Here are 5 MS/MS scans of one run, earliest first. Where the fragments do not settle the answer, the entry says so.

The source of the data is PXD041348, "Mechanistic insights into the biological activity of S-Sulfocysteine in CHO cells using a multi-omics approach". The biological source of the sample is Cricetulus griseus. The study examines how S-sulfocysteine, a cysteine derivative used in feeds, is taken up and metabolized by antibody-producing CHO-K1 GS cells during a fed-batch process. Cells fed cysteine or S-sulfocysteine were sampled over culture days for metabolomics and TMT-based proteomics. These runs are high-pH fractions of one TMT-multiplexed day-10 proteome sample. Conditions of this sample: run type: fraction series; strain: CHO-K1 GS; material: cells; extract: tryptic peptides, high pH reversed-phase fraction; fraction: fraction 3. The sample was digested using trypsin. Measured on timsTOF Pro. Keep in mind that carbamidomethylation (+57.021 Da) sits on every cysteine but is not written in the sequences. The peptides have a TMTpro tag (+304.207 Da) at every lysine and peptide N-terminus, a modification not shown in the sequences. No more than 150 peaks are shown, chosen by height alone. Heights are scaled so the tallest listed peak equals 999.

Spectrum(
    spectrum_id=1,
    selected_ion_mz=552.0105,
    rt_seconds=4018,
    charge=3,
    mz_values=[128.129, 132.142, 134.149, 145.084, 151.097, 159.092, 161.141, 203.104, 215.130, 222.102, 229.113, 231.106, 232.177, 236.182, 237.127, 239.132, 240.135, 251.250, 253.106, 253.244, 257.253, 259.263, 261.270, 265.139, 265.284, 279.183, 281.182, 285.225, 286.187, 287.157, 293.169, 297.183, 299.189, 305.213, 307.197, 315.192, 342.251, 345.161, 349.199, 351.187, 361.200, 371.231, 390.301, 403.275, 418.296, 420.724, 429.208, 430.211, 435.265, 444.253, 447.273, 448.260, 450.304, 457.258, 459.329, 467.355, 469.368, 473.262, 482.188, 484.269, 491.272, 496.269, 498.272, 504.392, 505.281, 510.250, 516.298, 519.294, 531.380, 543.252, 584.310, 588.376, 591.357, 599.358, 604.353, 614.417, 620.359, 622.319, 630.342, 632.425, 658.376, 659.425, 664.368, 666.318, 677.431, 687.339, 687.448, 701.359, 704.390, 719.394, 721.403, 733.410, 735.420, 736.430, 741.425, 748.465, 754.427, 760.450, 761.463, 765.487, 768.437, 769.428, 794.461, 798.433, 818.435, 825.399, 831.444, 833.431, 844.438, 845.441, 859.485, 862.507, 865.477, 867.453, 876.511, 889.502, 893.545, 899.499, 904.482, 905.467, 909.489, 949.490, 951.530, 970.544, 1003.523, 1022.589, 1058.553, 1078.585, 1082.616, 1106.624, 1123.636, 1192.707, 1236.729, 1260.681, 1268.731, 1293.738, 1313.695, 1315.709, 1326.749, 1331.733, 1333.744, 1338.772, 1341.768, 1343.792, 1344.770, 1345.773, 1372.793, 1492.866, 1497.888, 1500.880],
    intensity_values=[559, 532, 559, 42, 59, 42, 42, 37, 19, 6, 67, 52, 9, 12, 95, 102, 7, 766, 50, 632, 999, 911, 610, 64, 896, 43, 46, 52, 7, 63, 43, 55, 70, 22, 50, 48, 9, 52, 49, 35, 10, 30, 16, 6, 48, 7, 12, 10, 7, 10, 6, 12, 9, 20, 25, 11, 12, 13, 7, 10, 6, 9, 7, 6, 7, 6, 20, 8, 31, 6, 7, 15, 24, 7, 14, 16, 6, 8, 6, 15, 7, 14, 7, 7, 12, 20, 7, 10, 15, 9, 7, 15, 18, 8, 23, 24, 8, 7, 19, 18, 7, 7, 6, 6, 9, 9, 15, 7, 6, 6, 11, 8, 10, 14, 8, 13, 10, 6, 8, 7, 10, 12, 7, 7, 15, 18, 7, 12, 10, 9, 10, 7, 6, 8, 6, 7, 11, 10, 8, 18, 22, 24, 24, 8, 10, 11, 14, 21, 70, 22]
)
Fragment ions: 765.487 y4, 893.545 y5, 447.273 y5^2, 1022.589 y6, 1123.636 y7, 1236.729 y8, 418.296 b1, 531.380 b2, 632.425 b3, 761.463 b4, 677.431 y3-17, 748.465 y4-17, 876.511 y5-17, 614.417 b3-18, 390.301 a1, 305.213 intact tag, 128.129 reporter ion, 132.142 reporter ion, 134.149 reporter ion
Suggested sequence: LITEQASKR [90%]
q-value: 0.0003

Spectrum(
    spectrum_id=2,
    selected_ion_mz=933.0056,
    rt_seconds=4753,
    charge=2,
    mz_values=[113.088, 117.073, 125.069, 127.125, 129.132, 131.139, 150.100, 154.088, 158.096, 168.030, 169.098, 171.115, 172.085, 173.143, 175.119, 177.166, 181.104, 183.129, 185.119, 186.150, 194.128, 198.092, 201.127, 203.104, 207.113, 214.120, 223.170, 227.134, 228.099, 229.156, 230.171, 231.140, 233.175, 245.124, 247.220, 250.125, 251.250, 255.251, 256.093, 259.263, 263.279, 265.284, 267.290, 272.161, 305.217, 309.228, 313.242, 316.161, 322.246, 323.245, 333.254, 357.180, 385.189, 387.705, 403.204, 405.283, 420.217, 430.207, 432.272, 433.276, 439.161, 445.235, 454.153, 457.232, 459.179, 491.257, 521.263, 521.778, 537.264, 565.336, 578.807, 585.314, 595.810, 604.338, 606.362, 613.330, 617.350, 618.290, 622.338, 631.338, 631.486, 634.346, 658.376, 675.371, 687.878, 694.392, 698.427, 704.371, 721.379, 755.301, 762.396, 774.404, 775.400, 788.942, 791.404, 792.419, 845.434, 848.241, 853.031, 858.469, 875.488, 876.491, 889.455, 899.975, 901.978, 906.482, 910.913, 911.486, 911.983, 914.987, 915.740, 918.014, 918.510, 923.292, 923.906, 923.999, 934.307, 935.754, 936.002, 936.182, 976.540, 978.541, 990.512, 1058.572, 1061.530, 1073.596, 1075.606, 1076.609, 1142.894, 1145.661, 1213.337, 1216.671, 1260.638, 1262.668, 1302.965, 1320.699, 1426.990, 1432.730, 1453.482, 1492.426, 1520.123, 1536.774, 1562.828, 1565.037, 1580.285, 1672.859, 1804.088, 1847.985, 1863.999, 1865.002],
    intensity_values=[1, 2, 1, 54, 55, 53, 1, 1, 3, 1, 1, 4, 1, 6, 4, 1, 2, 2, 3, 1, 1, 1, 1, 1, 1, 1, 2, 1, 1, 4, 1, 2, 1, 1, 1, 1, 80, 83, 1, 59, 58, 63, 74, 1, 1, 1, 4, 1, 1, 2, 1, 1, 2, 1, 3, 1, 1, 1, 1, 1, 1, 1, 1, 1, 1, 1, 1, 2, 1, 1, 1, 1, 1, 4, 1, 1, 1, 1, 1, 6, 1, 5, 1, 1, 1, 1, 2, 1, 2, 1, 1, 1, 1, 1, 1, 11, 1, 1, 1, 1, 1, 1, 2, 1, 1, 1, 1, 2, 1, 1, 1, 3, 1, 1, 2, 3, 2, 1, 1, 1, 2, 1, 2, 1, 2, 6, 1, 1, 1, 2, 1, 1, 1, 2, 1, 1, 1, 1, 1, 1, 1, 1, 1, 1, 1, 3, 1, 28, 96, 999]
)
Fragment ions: 175.119 y1, 420.217 y4, 491.257 y5, 604.338 y6, 675.371 y7, 875.488 y9, 976.540 y10, 1073.596 y11, 1432.730 y15, 634.346 b3, 721.379 b4, 792.419 b5, 889.455 b6, 990.512 b7, 245.124 y2-17, 316.161 y3-17, 858.469 y9-17, 774.404 b5-18, 775.400 b5-17, 1672.859 b15-18, 405.283 a1, 606.362 a3, 923.999 parent-18^2, 1865.002 parent, 305.217 intact tag, 127.125 reporter ion, 129.132 reporter ion, 131.139 reporter ion, 876.491 y9 M+1
Suggested sequence: QNSSAPTSLALASASR [60%]

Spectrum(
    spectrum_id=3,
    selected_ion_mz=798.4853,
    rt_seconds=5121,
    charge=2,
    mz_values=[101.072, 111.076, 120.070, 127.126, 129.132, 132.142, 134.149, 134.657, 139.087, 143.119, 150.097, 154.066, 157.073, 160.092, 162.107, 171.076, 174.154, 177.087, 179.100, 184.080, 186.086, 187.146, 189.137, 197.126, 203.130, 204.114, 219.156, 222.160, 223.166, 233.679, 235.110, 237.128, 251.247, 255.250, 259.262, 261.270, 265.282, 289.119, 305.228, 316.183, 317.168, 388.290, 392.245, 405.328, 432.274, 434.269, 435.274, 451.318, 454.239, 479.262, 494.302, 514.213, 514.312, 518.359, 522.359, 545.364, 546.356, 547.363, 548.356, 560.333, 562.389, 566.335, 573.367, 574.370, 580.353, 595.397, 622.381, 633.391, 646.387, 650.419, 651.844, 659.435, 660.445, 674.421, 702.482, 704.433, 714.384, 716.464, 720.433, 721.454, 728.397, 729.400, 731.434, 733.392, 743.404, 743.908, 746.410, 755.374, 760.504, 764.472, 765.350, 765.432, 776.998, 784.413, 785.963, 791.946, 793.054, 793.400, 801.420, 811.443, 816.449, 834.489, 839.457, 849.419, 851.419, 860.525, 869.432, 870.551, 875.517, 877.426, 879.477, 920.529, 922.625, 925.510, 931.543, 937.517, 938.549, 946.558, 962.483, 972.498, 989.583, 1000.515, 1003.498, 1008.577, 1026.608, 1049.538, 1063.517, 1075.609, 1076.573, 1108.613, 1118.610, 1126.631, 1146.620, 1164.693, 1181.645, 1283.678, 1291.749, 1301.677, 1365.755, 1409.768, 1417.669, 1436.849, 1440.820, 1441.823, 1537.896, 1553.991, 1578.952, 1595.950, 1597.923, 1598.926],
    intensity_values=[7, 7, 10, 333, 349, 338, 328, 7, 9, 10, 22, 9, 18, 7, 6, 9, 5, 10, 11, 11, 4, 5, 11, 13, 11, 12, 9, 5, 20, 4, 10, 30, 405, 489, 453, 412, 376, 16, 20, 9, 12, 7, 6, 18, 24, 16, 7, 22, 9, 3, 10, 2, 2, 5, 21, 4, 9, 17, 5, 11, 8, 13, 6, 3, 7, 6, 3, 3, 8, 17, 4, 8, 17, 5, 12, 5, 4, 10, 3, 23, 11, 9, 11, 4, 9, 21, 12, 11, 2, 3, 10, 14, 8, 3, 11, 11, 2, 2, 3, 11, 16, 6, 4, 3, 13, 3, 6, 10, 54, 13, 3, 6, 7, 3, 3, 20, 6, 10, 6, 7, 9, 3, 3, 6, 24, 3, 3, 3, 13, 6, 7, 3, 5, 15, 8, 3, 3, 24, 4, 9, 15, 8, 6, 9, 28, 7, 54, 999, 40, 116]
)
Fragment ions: 451.318 y1, 522.359 y2, 650.419 y3, 721.454 y4, 937.517 y6, 546.356 b2, 659.435 b3, 760.504 b4, 875.517 b5, 946.558 b6, 633.391 y3-17, 704.433 y4-17, 518.359 a2, 101.072 imm. Q, 127.126 reporter ion, 129.132 reporter ion, 132.142 reporter ion, 134.149 reporter ion
Suggested sequence: QLITDAQAK [90%]
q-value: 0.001

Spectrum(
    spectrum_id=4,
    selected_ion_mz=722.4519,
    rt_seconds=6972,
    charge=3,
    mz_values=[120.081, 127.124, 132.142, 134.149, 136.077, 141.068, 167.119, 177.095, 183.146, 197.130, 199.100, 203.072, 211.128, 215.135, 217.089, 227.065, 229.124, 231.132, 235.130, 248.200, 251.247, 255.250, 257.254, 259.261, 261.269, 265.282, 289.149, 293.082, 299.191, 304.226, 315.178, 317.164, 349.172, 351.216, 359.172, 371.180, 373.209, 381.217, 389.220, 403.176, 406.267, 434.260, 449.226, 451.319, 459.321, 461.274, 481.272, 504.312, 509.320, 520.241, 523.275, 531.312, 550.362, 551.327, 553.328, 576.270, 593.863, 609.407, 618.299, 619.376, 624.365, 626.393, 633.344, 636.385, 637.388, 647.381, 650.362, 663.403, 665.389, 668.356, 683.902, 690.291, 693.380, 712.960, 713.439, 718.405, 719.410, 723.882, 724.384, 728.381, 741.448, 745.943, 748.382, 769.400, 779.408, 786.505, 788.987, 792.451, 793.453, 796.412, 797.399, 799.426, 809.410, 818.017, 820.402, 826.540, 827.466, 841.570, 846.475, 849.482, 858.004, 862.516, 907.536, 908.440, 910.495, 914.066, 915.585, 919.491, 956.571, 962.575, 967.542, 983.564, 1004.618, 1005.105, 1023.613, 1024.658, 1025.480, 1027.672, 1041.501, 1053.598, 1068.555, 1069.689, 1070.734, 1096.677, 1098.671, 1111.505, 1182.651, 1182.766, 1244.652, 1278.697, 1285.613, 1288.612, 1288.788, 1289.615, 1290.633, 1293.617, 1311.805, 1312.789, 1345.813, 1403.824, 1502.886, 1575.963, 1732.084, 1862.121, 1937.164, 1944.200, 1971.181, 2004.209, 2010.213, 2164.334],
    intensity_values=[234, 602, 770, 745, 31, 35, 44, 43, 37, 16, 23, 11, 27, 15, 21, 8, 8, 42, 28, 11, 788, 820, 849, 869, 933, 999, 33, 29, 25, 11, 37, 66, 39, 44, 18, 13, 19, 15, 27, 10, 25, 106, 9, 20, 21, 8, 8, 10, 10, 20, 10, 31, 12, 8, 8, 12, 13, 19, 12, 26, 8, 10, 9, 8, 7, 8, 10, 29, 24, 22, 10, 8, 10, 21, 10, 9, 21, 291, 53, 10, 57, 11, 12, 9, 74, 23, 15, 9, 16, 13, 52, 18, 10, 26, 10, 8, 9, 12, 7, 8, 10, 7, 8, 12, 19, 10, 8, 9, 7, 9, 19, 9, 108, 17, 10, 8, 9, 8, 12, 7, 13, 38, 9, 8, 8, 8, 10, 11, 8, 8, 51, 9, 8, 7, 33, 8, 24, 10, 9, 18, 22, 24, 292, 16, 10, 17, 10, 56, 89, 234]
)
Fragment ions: 451.319 y1, 1069.689 y4, 1182.766 y5, 1311.805 y6, 712.960 y7^2, 818.017 y9^2, 1732.084 y10, 434.260 b1, 531.312 b2, 741.448 b4, 983.564 b6, 1096.677 b7, 858.004 b10^2, 406.267 a1, 127.124 reporter ion, 132.142 reporter ion, 134.149 reporter ion
Suggested sequence: EPPLLELEGKK [90%]
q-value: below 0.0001

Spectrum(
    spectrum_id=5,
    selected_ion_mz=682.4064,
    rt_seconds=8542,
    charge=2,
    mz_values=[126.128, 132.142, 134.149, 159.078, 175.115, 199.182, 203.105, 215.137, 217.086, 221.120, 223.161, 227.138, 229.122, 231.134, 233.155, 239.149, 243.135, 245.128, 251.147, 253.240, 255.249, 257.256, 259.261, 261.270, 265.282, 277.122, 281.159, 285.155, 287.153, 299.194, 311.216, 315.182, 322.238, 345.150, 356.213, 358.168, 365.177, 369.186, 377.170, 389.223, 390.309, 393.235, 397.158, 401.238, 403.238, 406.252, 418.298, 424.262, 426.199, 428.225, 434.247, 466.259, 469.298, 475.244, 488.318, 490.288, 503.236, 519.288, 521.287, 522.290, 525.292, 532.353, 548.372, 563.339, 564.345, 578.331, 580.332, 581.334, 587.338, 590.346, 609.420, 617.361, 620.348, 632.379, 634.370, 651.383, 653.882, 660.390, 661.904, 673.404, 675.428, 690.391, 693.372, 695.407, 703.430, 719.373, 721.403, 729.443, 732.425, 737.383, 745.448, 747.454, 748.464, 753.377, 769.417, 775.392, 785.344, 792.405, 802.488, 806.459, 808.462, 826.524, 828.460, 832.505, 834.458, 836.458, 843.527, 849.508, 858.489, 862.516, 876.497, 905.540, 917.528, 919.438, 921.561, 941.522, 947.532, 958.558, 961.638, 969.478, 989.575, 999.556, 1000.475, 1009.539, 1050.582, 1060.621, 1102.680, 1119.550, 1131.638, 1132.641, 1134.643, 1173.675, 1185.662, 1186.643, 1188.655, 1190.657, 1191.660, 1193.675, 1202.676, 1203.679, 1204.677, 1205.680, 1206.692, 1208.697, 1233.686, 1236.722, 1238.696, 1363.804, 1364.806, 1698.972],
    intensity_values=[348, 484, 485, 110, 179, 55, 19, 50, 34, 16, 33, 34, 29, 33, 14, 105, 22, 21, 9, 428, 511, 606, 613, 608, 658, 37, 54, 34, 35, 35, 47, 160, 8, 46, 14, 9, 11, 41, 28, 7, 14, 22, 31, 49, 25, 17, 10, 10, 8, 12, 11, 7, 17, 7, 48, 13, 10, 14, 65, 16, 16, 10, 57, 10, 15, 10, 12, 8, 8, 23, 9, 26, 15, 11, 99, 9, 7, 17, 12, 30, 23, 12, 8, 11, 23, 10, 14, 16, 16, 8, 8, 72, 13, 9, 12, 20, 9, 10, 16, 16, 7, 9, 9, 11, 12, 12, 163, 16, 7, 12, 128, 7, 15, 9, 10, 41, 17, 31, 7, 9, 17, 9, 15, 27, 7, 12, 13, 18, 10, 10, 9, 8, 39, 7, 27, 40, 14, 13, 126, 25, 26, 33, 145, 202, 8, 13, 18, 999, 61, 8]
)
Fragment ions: 488.318 y4, 617.361 y5, 843.527 y7, 958.558 y8, 521.287 b2, 634.370 b3, 747.454 b4, 876.497 b5, 989.575 b6, 941.522 y8-17, 729.443 b4-18, 858.489 b5-18, 673.404 parent-18^2, 1363.804 parent, 126.128 reporter ion, 132.142 reporter ion, 134.149 reporter ion, 522.290 b2 M+1, 748.464 b4 M+1, 1364.806 parent M+1
Suggested sequence: TDLIELLSR [90%]
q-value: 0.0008